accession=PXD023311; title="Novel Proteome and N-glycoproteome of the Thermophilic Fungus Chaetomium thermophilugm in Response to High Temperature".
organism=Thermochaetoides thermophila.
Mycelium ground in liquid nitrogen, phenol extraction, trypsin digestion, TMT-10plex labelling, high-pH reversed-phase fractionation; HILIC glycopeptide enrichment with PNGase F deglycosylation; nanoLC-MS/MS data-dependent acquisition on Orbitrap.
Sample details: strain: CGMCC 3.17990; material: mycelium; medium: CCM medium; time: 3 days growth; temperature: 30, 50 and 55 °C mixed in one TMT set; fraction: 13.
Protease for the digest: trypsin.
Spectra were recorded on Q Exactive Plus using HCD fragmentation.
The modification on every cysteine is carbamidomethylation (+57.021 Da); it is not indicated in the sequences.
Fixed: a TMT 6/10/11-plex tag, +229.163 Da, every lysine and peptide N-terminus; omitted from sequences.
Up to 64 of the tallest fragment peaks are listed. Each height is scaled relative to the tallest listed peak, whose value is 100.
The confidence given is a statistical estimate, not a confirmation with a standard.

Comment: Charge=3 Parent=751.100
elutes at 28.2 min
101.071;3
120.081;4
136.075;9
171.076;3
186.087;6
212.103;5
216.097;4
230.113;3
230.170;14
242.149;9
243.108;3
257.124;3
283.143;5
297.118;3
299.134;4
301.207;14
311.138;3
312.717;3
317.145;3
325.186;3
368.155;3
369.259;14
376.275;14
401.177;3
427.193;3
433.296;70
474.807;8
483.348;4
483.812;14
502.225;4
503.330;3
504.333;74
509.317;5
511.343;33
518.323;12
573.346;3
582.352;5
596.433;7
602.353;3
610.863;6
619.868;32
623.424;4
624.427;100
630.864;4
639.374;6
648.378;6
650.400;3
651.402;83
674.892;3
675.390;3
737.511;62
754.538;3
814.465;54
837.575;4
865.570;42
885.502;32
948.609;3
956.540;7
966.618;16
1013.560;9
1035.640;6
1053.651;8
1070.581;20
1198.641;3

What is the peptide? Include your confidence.
APIILQTSQGGAAYFAGK (confidence 0.99)

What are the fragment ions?
immonium Q (101.071), immonium F (120.081), immonium Y (136.075), int(QG) (186.087), int(QT-H2O) (212.103), int(SQ) (216.097), int(QT) (230.113), intact tag (230.170), int(LQ) (242.149), int(QGG) (243.108), int(GGAA) (257.124), int(YF-CO) (283.143), int(QTS-H2O) (299.134), b(1) (301.207), int(YF) (311.138), int(QTS) (317.145), y(1) (376.275), y(2) (433.296), a(3) (483.348), y(3) (504.333), b(3) (511.343), a(4) (596.433), b(4) (624.427), y(4) (651.402), b(5) (737.511), y(5) (814.465), a(6) (837.575), b(6) (865.570), y(6) (885.502), b(7)-H2O (948.609), y(7) (956.540), b(7) (966.618), y(8) (1013.560), b(8)-H2O (1035.640), b(8) (1053.651), y(9) (1070.581), y(10) (1198.641)

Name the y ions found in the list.
y1, y2, y3, y4, y5, y6, y7, y8, y9 and y10.

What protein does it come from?
Fructose-bisphosphate aldolase (CTHT_0050360, G0SD09, Chaetomium thermophilum), residues 56 to 73.